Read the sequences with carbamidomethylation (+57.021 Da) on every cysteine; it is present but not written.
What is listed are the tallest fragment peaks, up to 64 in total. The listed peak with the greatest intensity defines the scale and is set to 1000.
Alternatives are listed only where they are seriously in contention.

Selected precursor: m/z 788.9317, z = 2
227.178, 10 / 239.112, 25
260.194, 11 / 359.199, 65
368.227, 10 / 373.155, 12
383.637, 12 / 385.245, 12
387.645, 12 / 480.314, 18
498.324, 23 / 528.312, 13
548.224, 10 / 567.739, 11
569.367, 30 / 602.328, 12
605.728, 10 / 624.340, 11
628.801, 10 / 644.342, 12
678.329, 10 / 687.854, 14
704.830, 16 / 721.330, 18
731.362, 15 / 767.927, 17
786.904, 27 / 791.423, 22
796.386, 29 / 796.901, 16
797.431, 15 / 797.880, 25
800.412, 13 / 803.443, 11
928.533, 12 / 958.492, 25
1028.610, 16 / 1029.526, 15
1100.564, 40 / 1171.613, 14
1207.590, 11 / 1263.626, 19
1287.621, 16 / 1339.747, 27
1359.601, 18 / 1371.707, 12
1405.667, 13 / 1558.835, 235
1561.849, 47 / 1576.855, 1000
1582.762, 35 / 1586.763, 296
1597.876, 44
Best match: HTPDVVLDTLEPLK (prob. 60%)
Assignments:
227.178, 10 none / 239.112, 25 b2
260.194, 11 y2 / 359.199, 65 none
368.227, 10 none / 373.155, 12 none
383.637, 12 none / 385.245, 12 none
387.645, 12 none / 480.314, 18 none
498.324, 23 none / 528.312, 13 none
548.224, 10 none / 567.739, 11 none
569.367, 30 none / 602.328, 12 none
605.728, 10 none / 624.340, 11 none
628.801, 10 none / 644.342, 12 none
678.329, 10 none / 687.854, 14 none
704.830, 16 none / 721.330, 18 none
731.362, 15 none / 767.927, 17 none
786.904, 27 none / 791.423, 22 none
796.386, 29 none / 796.901, 16 none
797.431, 15 y7-H2O / 797.880, 25 none
800.412, 13 none / 803.443, 11 none
928.533, 12 y8 / 958.492, 25 none
1028.610, 16 none / 1029.526, 15 none
1100.564, 40 none / 1171.613, 14 none
1207.590, 11 none / 1263.626, 19 none
1287.621, 16 none / 1339.747, 27 none
1359.601, 18 none / 1371.707, 12 none
1405.667, 13 none / 1558.835, 235 none
1561.849, 47 none / 1576.855, 1000 precursor
1582.762, 35 none / 1586.763, 296 none
1597.876, 44 none

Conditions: Organism of origin: Mus musculus. The protease here was trypsin. Instrument = timsTOF Pro 2. Multiply charged fragments may be listed at their singly charged m/z, since the data were charge-deconvoluted.